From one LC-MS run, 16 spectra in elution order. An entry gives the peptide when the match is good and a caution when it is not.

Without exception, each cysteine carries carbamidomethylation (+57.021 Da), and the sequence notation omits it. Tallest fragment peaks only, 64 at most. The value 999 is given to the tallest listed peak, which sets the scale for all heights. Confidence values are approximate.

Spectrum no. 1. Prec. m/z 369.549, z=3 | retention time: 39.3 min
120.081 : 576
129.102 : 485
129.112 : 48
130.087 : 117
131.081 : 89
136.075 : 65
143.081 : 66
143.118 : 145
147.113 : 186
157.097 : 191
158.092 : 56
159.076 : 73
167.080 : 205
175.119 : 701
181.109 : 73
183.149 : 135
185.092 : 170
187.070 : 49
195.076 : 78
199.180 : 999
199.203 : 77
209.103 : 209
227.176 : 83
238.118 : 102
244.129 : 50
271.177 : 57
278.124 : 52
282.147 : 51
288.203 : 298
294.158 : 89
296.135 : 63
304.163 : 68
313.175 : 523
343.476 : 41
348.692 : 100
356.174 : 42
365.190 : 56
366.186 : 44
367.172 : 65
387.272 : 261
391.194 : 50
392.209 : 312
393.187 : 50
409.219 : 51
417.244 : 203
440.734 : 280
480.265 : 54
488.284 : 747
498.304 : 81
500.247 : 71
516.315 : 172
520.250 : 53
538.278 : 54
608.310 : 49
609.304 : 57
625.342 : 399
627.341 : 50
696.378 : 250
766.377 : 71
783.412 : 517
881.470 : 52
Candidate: LLPSAHAIER
ID confidence: very high
Modifications: none | Formula: C49H83N15O14 | Cleavages seen: 8 of 9
Annotated peaks: [(175.119, "y1"), (304.163, "y2"), (417.244, "y3"), (488.284, "y4"), (625.342, "y5"), (313.175, "y5²⁺"), (696.378, "y6"), (348.692, "y6²⁺"), (783.412, "y7"), (392.209, "y7²⁺"), (440.734, "y8²⁺"), (294.158, "y8³⁺"), (227.176, "b2"), (158.092, "y1-NH3"), (608.310, "y5-NH3"), (766.377, "y7-NH3"), (199.180, "a2"), (131.081, "internal SA-CO"), (157.097, "internal PS-CO"), (159.076, "internal SA"), (167.080, "internal PS-H2O"), (181.109, "internal AH-CO"), (185.092, "internal PS"), (209.103, "internal AH"), (278.124, "internal SAH-H2O"), (296.135, "internal SAH"), (367.172, "internal SAHA"), (393.187, "internal PSAH"), (129.112, "imm. R")]

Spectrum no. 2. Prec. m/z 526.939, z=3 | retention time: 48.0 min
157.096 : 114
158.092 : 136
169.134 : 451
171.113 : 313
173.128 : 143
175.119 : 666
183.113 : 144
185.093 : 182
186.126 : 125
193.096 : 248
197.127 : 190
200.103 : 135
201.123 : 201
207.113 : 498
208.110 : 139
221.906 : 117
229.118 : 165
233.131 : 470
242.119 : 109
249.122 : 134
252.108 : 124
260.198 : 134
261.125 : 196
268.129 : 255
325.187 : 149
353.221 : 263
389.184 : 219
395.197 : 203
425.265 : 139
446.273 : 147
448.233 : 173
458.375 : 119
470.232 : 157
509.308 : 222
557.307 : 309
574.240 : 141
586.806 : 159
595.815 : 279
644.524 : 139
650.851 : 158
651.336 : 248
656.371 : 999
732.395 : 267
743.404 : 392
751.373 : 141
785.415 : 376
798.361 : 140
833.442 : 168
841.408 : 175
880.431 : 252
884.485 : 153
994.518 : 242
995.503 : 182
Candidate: M(+15.99)LQPVGGHSPAEALR
ID confidence: high
Modifications: oxidation on M1 | Formula: C67H111N21O21S | Cleavages seen: 5 of 14
Annotated peaks: [(175.119, "y1"), (656.371, "y6"), (743.404, "y7"), (595.815, "y12²⁺"), (261.125, "b2"), (389.184, "b3"), (158.092, "y1-NH3"), (586.806, "y12-H2O²⁺"), (651.336, "y13-NH3²⁺"), (197.127, "b2-CH4SO"), (325.187, "b3-CH4SO"), (233.131, "a2"), (252.108, "internal GGH")]

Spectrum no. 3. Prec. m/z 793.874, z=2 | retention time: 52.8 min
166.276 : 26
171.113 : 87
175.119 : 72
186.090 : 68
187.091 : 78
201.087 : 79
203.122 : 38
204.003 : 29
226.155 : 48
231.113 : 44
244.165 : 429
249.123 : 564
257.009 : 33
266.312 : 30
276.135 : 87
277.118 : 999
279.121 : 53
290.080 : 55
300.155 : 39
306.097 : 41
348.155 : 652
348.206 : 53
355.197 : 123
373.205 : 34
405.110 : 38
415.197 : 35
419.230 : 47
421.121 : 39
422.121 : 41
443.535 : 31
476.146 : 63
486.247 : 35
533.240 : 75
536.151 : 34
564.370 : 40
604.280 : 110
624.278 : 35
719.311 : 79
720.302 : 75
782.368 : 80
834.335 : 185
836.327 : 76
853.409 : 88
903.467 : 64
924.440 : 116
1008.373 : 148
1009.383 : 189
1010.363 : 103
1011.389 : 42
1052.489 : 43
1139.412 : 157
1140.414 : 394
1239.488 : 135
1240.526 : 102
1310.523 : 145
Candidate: AGFATSQAAYEESVR
ID confidence: high
Modifications: none | Formula: C68H103N19O25 | Cleavages seen: 6 of 14
Annotated peaks: [(175.119, "y1"), (782.368, "y6"), (853.409, "y7"), (924.440, "y8"), (1052.489, "y9"), (276.135, "b3")]

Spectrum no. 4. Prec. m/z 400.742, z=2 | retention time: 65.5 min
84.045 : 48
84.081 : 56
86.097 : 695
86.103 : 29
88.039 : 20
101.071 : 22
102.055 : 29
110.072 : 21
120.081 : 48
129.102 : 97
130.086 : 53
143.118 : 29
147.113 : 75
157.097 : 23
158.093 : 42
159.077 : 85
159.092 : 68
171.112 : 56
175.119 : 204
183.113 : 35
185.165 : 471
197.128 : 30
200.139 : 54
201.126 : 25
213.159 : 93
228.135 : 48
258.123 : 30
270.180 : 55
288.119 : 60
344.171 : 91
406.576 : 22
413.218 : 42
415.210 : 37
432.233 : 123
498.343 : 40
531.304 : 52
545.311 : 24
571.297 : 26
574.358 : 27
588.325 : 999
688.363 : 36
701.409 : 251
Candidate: VLGVAWR
ID confidence: very high
Modifications: none | Formula: C38H61N11O8 | Cleavages seen: 5 of 6
Annotated peaks: [(175.119, "y1"), (432.233, "y3"), (531.304, "y4"), (588.325, "y5"), (701.409, "y6"), (213.159, "b2"), (270.180, "b3"), (158.093, "y1-NH3"), (344.171, "y2-NH3"), (415.210, "y3-NH3"), (571.297, "y5-NH3"), (185.165, "a2"), (129.102, "internal GV-CO"), (143.118, "internal LG-CO"), (157.097, "internal GV"), (171.112, "internal LG"), (228.135, "internal GVA"), (258.123, "internal AW"), (86.097, "imm. L/I"), (159.092, "imm. W")]

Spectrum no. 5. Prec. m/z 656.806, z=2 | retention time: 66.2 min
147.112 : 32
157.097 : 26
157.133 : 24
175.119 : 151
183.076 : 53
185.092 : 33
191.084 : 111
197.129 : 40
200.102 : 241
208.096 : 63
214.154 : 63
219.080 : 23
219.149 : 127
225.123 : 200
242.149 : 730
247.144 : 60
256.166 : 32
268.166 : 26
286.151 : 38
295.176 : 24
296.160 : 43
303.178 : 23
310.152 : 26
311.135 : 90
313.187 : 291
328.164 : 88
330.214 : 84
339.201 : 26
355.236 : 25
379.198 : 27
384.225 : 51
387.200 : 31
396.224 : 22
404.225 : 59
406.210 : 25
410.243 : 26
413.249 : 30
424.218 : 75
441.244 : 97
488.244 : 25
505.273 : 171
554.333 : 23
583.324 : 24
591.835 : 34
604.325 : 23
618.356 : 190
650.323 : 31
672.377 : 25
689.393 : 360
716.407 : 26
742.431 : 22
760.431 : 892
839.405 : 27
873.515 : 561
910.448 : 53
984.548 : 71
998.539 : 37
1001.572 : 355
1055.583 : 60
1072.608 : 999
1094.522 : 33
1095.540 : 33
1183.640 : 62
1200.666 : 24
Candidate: M(+15.99)APSPYGPYWK
ID confidence: high
Modifications: oxidation on M1 | Formula: C63H85N13O16S | Cleavages seen: 4 of 10
Annotated peaks: [(147.112, "y1"), (650.323, "y5"), (910.448, "y7"), (1094.522, "y9"), (219.080, "b2"), (191.084, "a2")]
Probably co-isolated: LQAQIAALTTQR (2+, m/z 657.38): y1 175.119, b2 242.149, y2 303.178, b3 313.187, y3 404.225, b4 441.244, y4 505.273, y5 618.356, y6 689.393, y7 760.431, y8 873.515, y9 1001.572, y10 1072.608, y11 1200.666

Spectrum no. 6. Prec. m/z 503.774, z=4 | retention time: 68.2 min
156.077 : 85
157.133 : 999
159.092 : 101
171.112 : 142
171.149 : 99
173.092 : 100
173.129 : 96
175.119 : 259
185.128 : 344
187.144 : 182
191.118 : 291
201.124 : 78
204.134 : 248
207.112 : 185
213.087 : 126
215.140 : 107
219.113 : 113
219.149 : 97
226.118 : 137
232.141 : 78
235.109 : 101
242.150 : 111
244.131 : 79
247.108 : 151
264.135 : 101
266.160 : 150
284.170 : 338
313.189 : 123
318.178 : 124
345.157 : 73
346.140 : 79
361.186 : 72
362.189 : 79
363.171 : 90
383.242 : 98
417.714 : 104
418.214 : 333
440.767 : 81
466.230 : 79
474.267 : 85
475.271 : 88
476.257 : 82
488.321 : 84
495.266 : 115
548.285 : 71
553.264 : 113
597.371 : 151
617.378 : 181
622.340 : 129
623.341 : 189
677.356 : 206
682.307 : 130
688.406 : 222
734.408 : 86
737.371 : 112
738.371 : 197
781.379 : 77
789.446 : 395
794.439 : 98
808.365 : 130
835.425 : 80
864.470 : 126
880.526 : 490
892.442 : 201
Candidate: ALQYAIDNDKPSVTLVHK
ID confidence: high
Modifications: none | Formula: C90H146N24O28 | Cleavages seen: 7 of 17
Annotated peaks: [(284.170, "y2"), (383.242, "y3"), (597.371, "y5"), (880.526, "y8"), (440.767, "y8²⁺"), (185.128, "b2"), (313.189, "b3"), (476.257, "b4"), (266.160, "y2-H2O"), (157.133, "a2")]

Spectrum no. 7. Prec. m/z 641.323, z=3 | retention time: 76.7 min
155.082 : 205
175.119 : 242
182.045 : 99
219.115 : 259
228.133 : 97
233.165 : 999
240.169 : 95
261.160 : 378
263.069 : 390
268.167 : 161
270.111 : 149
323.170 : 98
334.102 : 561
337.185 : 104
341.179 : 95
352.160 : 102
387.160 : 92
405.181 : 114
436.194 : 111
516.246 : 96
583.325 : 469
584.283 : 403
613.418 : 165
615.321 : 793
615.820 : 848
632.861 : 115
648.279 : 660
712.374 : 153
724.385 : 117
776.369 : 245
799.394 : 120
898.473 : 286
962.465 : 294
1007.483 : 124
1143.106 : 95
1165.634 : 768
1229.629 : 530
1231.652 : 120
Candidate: IFADM(+15.99)VPGISVKPDNM(+15.99)R
ID confidence: high
Modifications: oxidation on M5 and oxidation on M16 | Formula: C83H136N22O26S2 | Cleavages seen: 7 of 16
Annotated peaks: [(175.119, "y1"), (436.194, "y3"), (648.279, "y5"), (776.369, "y6"), (962.465, "y8"), (1229.629, "y11"), (615.321, "y11²⁺"), (261.160, "b2"), (712.374, "y6-CH4SO"), (898.473, "y8-CH4SO"), (1165.634, "y11-CH4SO"), (233.165, "a2"), (268.167, "internal PGI"), (341.179, "internal KPD"), (615.820, "y11²⁺ 13C")]

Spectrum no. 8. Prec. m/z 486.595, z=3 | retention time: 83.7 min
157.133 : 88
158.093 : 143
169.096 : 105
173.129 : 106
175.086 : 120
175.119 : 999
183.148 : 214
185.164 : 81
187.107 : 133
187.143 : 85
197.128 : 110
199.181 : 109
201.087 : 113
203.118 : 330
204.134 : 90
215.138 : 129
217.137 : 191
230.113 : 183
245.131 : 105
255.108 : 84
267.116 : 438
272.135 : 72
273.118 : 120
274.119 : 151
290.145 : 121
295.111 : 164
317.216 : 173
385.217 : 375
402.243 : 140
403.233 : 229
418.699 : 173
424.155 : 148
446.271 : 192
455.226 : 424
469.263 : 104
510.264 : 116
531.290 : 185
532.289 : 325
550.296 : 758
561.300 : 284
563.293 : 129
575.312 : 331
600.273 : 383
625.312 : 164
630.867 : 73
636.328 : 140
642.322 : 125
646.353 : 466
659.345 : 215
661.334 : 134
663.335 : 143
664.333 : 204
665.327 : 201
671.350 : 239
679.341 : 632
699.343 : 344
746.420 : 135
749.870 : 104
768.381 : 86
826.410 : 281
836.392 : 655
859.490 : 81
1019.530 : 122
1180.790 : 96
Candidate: DREAQVIAELTGR
ID confidence: very high
Modifications: none | Formula: C60H104N20O22 | Cleavages seen: 8 of 12
Annotated peaks: [(175.119, "y1"), (446.271, "y4"), (575.312, "y5"), (646.353, "y6"), (272.135, "b2"), (600.273, "b5"), (699.343, "b6"), (563.293, "b10²⁺"), (642.322, "b12²⁺"), (158.093, "y1-NH3"), (255.108, "b2-NH3"), (671.350, "a6")]
Probably co-isolated: M(+15.99)FEFLDR (2+, m/z 487.23): y2 290.145, b2 295.111, b3 424.155, y4 550.296, y5 679.341, y6 826.410

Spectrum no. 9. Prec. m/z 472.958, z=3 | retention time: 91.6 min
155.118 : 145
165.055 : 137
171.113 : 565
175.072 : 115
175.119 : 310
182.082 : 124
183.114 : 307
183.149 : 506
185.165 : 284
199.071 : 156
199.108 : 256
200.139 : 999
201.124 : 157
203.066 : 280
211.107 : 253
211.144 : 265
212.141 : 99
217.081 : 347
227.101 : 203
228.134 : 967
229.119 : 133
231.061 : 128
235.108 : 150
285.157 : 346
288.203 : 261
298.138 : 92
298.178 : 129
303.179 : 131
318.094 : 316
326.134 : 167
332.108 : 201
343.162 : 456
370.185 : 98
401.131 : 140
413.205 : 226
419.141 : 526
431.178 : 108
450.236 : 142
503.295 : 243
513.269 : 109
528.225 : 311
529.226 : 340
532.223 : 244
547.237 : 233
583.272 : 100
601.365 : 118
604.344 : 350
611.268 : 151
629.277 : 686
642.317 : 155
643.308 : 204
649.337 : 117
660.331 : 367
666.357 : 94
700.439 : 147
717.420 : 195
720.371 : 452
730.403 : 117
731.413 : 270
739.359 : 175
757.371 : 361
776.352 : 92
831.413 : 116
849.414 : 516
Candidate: YKVPIVITSLGAR
ID confidence: high
Modifications: none | Formula: C66H113N17O17 | Cleavages seen: 6 of 12
Annotated peaks: [(175.119, "y1"), (303.179, "y3"), (503.295, "y5"), (604.344, "y6"), (717.420, "y7"), (601.365, "b5"), (700.439, "b6")]

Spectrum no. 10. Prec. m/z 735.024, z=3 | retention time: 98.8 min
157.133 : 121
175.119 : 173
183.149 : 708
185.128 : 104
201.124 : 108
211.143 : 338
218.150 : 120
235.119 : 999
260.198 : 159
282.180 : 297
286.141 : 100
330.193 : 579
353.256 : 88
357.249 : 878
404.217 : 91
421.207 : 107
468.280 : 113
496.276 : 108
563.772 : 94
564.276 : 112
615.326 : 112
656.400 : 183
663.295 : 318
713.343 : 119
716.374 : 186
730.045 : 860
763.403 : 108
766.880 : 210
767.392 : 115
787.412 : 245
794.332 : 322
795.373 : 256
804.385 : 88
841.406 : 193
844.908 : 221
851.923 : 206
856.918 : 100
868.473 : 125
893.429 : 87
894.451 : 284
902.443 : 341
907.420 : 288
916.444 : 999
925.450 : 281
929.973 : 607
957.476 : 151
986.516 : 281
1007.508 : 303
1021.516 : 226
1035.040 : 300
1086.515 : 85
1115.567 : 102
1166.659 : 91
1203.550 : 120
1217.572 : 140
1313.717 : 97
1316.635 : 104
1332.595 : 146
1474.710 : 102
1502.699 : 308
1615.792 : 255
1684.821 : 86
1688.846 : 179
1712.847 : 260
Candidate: IMHM(+15.99)ALQIGDAVIMGSDGEAK
ID confidence: low
Alternative assignments: IM(+15.99)HMALQIGDAVIMGSDGEAK [very low]
The site of the modification is ambiguous.
Annotated peaks (best match): [(218.150, "y2"), (404.217, "y4"), (663.295, "y7"), (794.332, "y8"), (907.420, "y9"), (713.343, "b6"), (841.406, "b7"), (421.207, "b7²⁺"), (563.772, "b10²⁺"), (1684.821, "b16"), (201.124, "y2-NH3"), (902.443, "y18-H2O²⁺"), (564.276, "b10²⁺ 13C")]

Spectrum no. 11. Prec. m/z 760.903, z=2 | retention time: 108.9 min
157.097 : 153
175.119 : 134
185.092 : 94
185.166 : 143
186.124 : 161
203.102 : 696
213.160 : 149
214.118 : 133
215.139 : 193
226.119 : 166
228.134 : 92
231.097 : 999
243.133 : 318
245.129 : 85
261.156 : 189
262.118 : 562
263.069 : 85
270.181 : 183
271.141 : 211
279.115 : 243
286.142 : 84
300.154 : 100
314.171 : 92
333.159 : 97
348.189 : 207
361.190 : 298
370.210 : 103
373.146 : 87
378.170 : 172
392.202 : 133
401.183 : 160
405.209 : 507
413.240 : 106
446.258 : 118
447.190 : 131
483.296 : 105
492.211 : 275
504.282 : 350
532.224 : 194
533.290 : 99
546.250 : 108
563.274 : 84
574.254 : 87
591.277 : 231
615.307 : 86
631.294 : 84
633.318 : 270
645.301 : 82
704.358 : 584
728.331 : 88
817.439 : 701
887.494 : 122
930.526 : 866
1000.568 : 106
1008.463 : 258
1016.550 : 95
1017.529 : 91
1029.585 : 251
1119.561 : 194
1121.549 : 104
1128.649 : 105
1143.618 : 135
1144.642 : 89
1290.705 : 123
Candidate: TEFNVILAEVGSNK
ID confidence: very high
Modifications: none | Formula: C67H109N17O23 | Cleavages seen: 11 of 13
Annotated peaks: [(261.156, "y2"), (348.189, "y3"), (405.209, "y4"), (504.282, "y5"), (633.318, "y6"), (930.526, "y9"), (1029.585, "y10"), (1143.618, "y11"), (1290.705, "y12"), (231.097, "b2"), (378.170, "b3"), (492.211, "b4"), (591.277, "b5"), (704.358, "b6"), (817.439, "b7"), (1017.529, "b9"), (615.307, "y6-H2O"), (574.254, "b5-NH3"), (203.102, "a2"), (157.097, "internal VG"), (185.166, "internal VI-CO"), (186.124, "internal NV-CO"), (213.160, "internal VI"), (214.118, "internal NV"), (262.118, "internal FN"), (300.154, "internal AEV"), (314.171, "internal LAE"), (413.240, "internal LAEV")]

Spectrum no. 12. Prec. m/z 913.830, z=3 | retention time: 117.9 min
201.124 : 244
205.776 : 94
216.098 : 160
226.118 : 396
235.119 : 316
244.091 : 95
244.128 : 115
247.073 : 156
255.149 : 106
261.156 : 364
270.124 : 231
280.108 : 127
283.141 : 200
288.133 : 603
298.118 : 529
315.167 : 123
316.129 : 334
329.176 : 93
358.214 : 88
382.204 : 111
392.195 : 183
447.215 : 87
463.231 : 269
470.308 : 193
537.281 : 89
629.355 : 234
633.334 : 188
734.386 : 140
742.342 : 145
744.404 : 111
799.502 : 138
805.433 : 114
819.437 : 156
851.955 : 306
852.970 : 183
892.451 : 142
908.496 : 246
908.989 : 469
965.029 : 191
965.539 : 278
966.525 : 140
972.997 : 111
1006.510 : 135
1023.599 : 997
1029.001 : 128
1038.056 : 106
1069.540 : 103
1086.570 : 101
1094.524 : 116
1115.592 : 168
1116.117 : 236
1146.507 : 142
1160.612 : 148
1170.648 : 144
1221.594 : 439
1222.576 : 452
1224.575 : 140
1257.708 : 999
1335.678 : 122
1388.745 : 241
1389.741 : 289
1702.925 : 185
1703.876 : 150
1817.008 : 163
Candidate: EVGPQGSGVIISQVMPHPGNATLPVVR
ID confidence: high
Modifications: none | Formula: C120H199N35O36S | Cleavages seen: 8 of 26
Annotated peaks: [(470.308, "y4"), (1023.599, "y10"), (1257.708, "y12"), (629.355, "y12²⁺"), (1388.745, "y13"), (744.404, "y14²⁺"), (1702.925, "y16"), (851.955, "y16²⁺"), (908.496, "y17²⁺"), (965.029, "y18²⁺"), (201.124, "a2"), (226.118, "internal SGV-H2O"), (244.128, "internal SGV"), (283.141, "internal GPQ"), (315.167, "internal SQV"), (1389.741, "y13 13C")]

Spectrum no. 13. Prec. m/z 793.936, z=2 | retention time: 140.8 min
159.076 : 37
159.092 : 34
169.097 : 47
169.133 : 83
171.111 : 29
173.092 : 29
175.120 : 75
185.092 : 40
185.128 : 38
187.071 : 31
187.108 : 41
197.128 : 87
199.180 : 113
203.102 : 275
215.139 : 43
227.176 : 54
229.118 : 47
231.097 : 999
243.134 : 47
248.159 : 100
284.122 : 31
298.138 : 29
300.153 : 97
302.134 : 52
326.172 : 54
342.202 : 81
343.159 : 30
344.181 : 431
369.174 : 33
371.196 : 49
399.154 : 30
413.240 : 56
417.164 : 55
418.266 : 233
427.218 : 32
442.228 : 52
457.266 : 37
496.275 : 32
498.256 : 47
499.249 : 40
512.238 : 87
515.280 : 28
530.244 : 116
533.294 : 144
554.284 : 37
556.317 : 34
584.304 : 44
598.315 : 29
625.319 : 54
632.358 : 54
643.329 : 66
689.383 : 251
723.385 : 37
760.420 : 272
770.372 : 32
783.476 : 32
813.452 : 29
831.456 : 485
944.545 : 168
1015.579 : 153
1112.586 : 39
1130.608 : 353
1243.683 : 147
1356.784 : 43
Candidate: TELIDAIAAGVDGLTK
ID confidence: very high
Modifications: none | Formula: C69H119N17O25 | Cleavages seen: 12 of 15
Annotated peaks: [(248.159, "y2"), (418.266, "y4"), (533.294, "y5"), (632.358, "y6"), (689.383, "y7"), (760.420, "y8"), (831.456, "y9"), (944.545, "y10"), (1015.579, "y11"), (1130.608, "y12"), (1243.683, "y13"), (1356.784, "y14"), (231.097, "b2"), (344.181, "b3"), (457.266, "b4"), (643.329, "b6"), (515.280, "y5-H2O"), (813.452, "y9-H2O"), (1112.586, "y12-H2O"), (326.172, "b3-H2O"), (554.284, "b5-H2O"), (625.319, "b6-H2O"), (203.102, "a2"), (159.076, "internal DA-CO"), (171.111, "internal GL"), (185.128, "internal AI"), (187.071, "internal DA"), (197.128, "internal LT-H2O"), (199.180, "internal LI-CO"), (215.139, "internal LT"), (227.176, "internal LI"), (229.118, "internal ID"), (243.134, "internal EL"), (300.153, "internal IDA"), (342.202, "internal LID"), (343.159, "internal AGVD"), (371.196, "internal DAIA"), (413.240, "internal LIDA")]

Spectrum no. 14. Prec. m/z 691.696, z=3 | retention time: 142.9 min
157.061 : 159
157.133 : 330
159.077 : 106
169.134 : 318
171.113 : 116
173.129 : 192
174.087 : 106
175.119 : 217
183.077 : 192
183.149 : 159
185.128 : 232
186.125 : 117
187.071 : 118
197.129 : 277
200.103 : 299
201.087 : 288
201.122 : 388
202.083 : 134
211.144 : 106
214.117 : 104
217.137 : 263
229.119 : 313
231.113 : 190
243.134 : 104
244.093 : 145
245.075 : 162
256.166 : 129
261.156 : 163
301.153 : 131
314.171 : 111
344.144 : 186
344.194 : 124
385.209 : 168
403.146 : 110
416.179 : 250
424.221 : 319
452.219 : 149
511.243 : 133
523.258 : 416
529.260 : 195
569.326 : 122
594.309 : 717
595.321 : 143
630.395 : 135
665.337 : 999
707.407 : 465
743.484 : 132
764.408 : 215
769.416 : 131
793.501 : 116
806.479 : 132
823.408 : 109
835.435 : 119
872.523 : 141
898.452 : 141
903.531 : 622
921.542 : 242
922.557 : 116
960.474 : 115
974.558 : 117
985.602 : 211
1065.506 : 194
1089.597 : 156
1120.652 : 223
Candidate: NSVDIVNELDAPVLGLYGGK
ID confidence: high
Modifications: none | Formula: C92H149N23O31 | Cleavages seen: 10 of 19
Annotated peaks: [(261.156, "y3"), (424.221, "y4"), (707.407, "y7"), (806.479, "y8"), (903.531, "y9"), (1089.597, "y11"), (202.083, "b2"), (301.153, "b3"), (416.179, "b4"), (529.260, "b5"), (186.125, "y2-H2O"), (764.408, "y15-NH3²⁺"), (174.087, "a2")]

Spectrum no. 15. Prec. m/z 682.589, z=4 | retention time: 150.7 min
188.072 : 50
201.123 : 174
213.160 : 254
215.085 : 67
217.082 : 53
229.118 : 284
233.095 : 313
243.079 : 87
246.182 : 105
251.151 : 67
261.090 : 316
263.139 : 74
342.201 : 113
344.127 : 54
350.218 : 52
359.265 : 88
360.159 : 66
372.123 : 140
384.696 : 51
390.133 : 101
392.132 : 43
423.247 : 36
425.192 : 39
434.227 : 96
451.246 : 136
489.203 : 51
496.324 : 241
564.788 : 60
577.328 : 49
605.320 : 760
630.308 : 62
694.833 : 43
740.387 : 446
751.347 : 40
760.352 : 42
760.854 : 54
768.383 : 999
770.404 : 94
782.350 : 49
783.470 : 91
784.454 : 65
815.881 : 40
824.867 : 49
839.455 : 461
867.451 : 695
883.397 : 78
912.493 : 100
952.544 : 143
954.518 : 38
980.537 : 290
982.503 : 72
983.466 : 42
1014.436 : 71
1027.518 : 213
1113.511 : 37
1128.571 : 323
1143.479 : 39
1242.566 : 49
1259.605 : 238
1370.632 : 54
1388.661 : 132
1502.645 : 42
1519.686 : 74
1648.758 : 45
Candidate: RFFPGYVLVEMEMTDETWHLVK
ID confidence: very high
Modifications: none | Formula: C127H187N29O34S2 | Cleavages seen: 15 of 21
Annotated peaks: [(246.182, "y2"), (359.265, "y3"), (496.324, "y4"), (912.493, "y7"), (1027.518, "y8"), (1128.571, "y9"), (564.788, "y9²⁺"), (1259.605, "y10"), (630.308, "y10²⁺"), (1388.661, "y11"), (694.833, "y11²⁺"), (1519.686, "y12"), (760.352, "y12²⁺"), (1648.758, "y13"), (824.867, "y13²⁺"), (451.246, "b3"), (605.320, "b5"), (768.383, "b6"), (384.696, "b6²⁺"), (867.451, "b7"), (434.227, "b7²⁺"), (980.537, "b8"), (1242.566, "y10-NH3"), (1370.632, "y11-H2O"), (1502.645, "y12-NH3"), (751.347, "b6-NH3"), (423.247, "a3"), (577.328, "a5"), (740.387, "a6"), (839.455, "a7"), (952.544, "a8"), (201.123, "internal VE-CO"), (213.160, "internal VL"), (215.085, "internal MT-H2O"), (217.082, "internal TD"), (229.118, "internal VE"), (233.095, "internal MT"), (243.079, "internal EM-H2O"), (251.151, "internal HL"), (261.090, "internal EM"), (263.139, "internal YV"), (342.201, "internal LVE"), (350.218, "internal HLV"), (360.159, "internal VEM"), (372.123, "internal EME-H2O"), (390.133, "internal EME"), (392.132, "internal MEM"), (425.192, "internal TWH"), (489.203, "internal VEME"), (760.854, "y12²⁺ 13C")]

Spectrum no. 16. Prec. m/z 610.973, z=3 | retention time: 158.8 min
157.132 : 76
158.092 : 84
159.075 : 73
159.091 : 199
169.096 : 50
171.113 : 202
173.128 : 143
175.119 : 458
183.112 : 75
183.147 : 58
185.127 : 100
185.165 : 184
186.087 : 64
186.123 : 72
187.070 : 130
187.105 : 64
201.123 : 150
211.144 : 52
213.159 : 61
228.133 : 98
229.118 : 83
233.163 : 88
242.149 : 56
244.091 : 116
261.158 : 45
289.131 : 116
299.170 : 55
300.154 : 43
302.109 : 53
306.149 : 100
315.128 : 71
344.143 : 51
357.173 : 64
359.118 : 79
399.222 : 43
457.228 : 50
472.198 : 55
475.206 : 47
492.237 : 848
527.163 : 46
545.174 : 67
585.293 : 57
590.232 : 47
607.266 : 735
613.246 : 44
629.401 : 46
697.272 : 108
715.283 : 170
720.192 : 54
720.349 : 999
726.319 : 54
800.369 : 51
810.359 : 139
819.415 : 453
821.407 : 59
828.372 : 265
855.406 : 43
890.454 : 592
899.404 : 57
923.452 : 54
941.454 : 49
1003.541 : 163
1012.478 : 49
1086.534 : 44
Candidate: GIGEQDDLLAVIDWMR
ID confidence: very high
Modifications: none | Formula: C80H127N21O26S | Cleavages seen: 11 of 15
Annotated peaks: [(175.119, "y1"), (492.237, "y3"), (607.266, "y4"), (720.349, "y5"), (819.415, "y6"), (890.454, "y7"), (1003.541, "y8"), (171.113, "b2"), (228.133, "b3"), (357.173, "b4"), (715.283, "b7"), (828.372, "b8"), (941.454, "b9"), (158.092, "y1-NH3"), (289.131, "y2-NH3"), (475.206, "y3-NH3"), (590.232, "y4-NH3"), (697.272, "b7-H2O"), (810.359, "b8-H2O"), (923.452, "b9-H2O"), (157.132, "internal LA-CO"), (159.075, "internal GE-CO"), (185.127, "internal LA"), (185.165, "internal VI-CO"), (187.070, "internal GE"), (201.123, "internal DL-CO"), (213.159, "internal VI"), (229.118, "internal DL"), (244.091, "internal QD"), (300.154, "internal IGE"), (315.128, "internal GEQ"), (344.143, "internal DDL"), (359.118, "internal QDD"), (399.222, "internal AVID"), (457.228, "internal DDLL"), (159.091, "imm. W")]

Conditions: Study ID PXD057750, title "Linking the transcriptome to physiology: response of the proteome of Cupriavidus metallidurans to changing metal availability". Derived from Cupriavidus metallidurans CH34. Experimental condition: medium: Tris-buffered mineral salt medium with sodium gluconate. The proteins underwent trypsin digestion. MS instrument: Orbitrap Exploris 480 | fragmentation: HCD.